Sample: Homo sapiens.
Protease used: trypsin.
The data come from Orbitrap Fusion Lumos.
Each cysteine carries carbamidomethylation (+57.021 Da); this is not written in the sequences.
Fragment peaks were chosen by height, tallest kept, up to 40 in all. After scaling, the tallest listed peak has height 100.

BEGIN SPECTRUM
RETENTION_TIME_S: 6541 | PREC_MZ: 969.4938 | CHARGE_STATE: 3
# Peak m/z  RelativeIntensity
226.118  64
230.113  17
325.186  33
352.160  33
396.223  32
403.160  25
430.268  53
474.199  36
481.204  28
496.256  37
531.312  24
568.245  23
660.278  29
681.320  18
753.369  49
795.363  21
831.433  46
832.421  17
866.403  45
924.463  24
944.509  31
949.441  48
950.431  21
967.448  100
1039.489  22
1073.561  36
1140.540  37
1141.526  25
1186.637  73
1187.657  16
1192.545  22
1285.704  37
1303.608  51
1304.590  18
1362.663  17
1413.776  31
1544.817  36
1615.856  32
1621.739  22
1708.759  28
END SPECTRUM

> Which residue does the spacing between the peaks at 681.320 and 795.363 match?
The gap equals 114.043 and corresponds to asparagine (N), which has a residue mass of 114.043.

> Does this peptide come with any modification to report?
No, nothing to report.

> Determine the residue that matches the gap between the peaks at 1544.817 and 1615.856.
The gap equals 71.039 and corresponds to alanine (A), which has a residue mass of 71.037.

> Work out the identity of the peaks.
mz,ion
430.268,y4
531.312,y5 +T
831.433,y7 +HY
944.509,y8 +I
1073.561,y9 +E
1186.637,y10 +L
1285.704,y11 +V
1413.776,y12 +Q
1544.817,y13 +M
1615.856,y14 +A
352.160,b3 +VDH
481.204,b4 +E
568.245,b5 +S
681.320,b6 +L
795.363,b7 +N
866.403,b8 +A
967.448,b9 +T
1192.545,b11 +PQ
1362.663,b13 +VA
1621.739,b15 +MQ
949.441,b9-H2O
950.431,b9-NH3
226.118,int. PQ
325.186,int. PQV
396.223,int. PQVA

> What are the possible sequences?
  VDHESLNATPQVAMQVLEIHYTPSVK: 99%

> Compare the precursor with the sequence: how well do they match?
Calculated m/z 969.4954 implies an error of -1.7 ppm.

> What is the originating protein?
Cell adhesion molecule 2 (CADM2, Q8N3J6), residues 205 to 230.